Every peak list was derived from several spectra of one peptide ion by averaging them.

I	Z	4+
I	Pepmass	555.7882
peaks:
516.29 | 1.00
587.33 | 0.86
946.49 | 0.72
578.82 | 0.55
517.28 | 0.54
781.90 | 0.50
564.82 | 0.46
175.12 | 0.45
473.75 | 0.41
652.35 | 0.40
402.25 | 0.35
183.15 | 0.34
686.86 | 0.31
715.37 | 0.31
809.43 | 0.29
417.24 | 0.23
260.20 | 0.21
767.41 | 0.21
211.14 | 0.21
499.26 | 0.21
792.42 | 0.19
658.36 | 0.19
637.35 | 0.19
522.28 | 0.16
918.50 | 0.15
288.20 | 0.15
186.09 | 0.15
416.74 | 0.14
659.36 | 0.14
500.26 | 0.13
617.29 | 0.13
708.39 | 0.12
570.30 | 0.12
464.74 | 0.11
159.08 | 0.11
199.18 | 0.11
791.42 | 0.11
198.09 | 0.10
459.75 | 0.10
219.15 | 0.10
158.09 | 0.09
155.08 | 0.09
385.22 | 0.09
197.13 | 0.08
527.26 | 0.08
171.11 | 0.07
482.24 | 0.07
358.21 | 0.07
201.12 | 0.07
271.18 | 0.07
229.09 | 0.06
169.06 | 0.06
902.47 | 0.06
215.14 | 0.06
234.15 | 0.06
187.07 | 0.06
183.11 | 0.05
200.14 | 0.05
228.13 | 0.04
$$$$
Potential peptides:
* RVFAYATHPIFSGN[+0.9840]AANNLR (very high)
Modifications: deamidation on N14
Molecular formula: C100H150N30O28
Theoretical neutral mass: 2219.1236 Da
Matched intensity: 78%
Backbone bonds with an ion: 13 of 19
Protein match: Ribose-phosphate pyrophosphokinase (prs, P0A717)
Species: Escherichia coli
Marked peaks:
ion	m/z
y1-NH3	158.09
internal N[+0.9840]A-CO	159.08
y1	175.12
internal PI-CO	183.15
internal AN	186.09
internal N[+0.9840]A	187.07
internal NL-CO	200.14
internal PI	211.14
internal NL	228.13
internal NN	229.09
y2-NH3	271.18
y2	288.20
internal PIF	358.21
y3	402.25
b8-H2O(2+)	464.74
b8(2+)	473.75
y4-NH3	499.26
y4-NH3 isotope	500.26
y4	516.29
y4 isotope	517.28
b9(2+)	522.28
y5-NH3	570.30
b10(2+)	578.82
y5	587.33
internal PIFSGN[+0.9840]	617.29
b5	637.35
b11(2+)	652.35
y6	658.36
y6 isotope	659.36
b12-H2O(2+)	686.86
b6	708.39
b13-H2O(2+)	715.37
b14(2+)	781.90
b7-H2O	791.42
b7	809.43
a8	918.50
b8	946.49

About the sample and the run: Organism: Escherichia coli. Peptides were fragmented with HCD.